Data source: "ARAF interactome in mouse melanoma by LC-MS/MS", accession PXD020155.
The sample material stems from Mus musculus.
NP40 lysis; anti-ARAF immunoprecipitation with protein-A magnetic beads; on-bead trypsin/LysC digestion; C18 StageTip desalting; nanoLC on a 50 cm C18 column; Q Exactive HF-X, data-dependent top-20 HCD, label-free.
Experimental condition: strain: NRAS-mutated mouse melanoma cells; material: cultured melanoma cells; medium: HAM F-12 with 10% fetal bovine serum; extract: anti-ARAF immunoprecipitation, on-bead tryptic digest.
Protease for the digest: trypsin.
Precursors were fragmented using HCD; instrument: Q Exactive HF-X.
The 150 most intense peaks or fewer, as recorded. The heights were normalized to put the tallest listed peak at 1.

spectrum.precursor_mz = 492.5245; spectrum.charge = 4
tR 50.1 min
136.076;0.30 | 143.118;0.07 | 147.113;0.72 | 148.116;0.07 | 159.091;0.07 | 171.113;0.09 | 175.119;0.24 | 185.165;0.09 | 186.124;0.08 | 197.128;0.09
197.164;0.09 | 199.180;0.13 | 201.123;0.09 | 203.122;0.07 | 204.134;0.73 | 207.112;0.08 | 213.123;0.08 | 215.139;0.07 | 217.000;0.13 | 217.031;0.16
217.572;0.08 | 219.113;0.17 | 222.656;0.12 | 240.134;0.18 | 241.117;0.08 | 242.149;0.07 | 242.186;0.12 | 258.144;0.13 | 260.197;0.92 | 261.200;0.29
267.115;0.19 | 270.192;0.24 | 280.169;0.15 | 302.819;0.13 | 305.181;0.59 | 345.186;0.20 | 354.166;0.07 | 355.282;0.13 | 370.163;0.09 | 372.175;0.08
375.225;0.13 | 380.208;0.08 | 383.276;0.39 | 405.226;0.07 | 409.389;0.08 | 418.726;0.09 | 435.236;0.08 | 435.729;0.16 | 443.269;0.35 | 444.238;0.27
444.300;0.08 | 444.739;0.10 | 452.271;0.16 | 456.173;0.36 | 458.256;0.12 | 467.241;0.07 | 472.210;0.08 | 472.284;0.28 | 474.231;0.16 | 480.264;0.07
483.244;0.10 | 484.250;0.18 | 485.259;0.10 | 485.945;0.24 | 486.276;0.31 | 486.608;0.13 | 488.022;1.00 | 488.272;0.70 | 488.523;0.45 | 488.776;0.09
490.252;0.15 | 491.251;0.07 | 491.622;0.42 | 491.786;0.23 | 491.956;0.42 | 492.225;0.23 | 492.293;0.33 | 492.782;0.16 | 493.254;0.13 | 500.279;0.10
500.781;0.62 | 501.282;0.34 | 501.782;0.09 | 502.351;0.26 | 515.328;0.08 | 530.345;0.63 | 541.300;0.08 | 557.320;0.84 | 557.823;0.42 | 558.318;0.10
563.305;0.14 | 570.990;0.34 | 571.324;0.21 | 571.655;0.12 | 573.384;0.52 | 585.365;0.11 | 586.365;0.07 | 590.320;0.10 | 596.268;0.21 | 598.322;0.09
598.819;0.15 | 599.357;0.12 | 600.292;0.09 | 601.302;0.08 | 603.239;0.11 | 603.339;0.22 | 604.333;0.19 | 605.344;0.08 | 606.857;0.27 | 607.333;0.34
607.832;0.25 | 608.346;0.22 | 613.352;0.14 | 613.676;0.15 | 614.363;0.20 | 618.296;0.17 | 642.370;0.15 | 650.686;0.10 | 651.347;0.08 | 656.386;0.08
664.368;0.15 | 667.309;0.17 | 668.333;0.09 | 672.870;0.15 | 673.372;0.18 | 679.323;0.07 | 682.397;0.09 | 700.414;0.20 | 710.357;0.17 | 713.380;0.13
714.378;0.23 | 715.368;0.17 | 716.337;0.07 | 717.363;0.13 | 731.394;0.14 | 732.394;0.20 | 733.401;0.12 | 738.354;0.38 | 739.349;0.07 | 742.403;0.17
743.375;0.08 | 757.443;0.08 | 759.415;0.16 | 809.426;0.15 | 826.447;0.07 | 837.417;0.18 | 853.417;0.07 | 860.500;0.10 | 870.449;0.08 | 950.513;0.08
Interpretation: QQAREAAVLLQAEDRLR, confident
Elemental formula: C82H143N29O27
Theoretical neutral mass: 1966.0708 Da
Matched intensity: 32%
Bond coverage: 13 of 16
Protein match: Malonyl-CoA decarboxylase, mitochondrial (Mlycd, Q99J39)
Residues: 113-129
Neutral mass: 1966.069 Da
Order not shown by the fragments: A3-R4, A12-E13, R15-L16
Ions assigned:
175.12: y1+
222.66: y3++
242.15: internal AAV
270.19: y2-H2O+
280.17: y4++
380.21: y6++
418.73: b8-H2O++
435.24: y7-H2O++
435.73: y7-NH3++
444.24: y7++
444.30: y3+
444.74: y7++ 13C
452.27: y12+++
467.24: b4-NH3+
488.02: prec-H2O++++
488.27: prec-NH3++++
488.52: prec-NH3++++ 13C
488.78: prec-NH3++++ 13C2
500.78: y8++
501.28: y8++ 13C
501.78: y8++ 13C2
557.32: y9++
557.82: y9++ 13C
570.99: y15+++
571.32: y15+++ 13C
571.66: y15+++ 13C2
596.27: b5-NH3+
598.32: b16+++
606.86: y10++
613.68: y16+++
642.37: y11++
667.31: b6-NH3+
738.35: b7-NH3+
742.40: y13++
759.42: y6+
837.42: b8-NH3+
870.45: y7-NH3+
950.51: b9-NH3+
Looks chimeric with: KEELLKQLDDLK (3+, m/z 491.28): y1+ 147.11, b2+ 258.14, y2+ 260.20, y3+ 375.23, y4+ 490.25, b5+ 613.35, y6+ 731.39